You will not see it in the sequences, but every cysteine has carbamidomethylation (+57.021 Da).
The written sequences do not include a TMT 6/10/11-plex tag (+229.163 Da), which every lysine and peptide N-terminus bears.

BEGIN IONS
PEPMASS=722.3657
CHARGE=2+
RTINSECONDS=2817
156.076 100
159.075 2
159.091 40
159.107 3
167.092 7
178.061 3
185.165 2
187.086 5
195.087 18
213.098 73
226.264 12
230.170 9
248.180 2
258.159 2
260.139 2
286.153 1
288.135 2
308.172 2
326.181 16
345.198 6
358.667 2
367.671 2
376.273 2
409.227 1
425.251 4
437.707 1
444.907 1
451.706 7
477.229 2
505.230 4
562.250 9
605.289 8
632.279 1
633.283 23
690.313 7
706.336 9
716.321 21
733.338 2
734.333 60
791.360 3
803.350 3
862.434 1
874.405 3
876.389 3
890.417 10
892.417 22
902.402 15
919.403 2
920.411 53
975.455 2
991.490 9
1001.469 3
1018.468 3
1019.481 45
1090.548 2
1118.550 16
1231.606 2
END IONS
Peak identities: y1 (156.076); y2 (213.098); y3 (326.181); y4 (425.251); b1 (345.198); b2 (505.230); b3 (562.250); b4 (633.283); b5 (734.333); b6 (920.411); b7 (1019.481); b8 (1118.550); y2-H2O (195.087); y3-H2O (308.172); b5-H2O (716.321); b6-H2O (902.402); b7-H2O (1001.469); a2 (477.229); a4 (605.289); a5 (706.336); a6 (892.417); a7 (991.490); a8 (1090.548); int. WV-CO (258.159); int. TW-CO (260.139); int. WV (286.153); int. TW (288.135); imm W (159.091); cleaved tag (230.170)
Candidate peptides:
  DCGATWVVLGH | 0.99
Monoisotopic mass: 1442.7179 Da
Precursor error: -0.7 ppm
Share of listed intensity explained: 86%
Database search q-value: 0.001
Source protein: Triosephosphate isomerase (TPI1, P60174)
Residues: 86-96
Protein's organism: Homo sapiens
Observed mass: 1442.717 Da
Cleavage: one end was not made by the enzyme
Residues whose order the peaks leave open: none

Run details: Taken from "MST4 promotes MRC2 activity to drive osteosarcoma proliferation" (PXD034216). Sample organism: Homo sapiens. The sample: strain: SaOS-2; material: osteosarcoma cells; tmt mix: MST4 overexpression and empty vector control, three replicates each. The peptides result from digestion with trypsin. The fragmentation method was HCD, and the measurements were made on Orbitrap Fusion.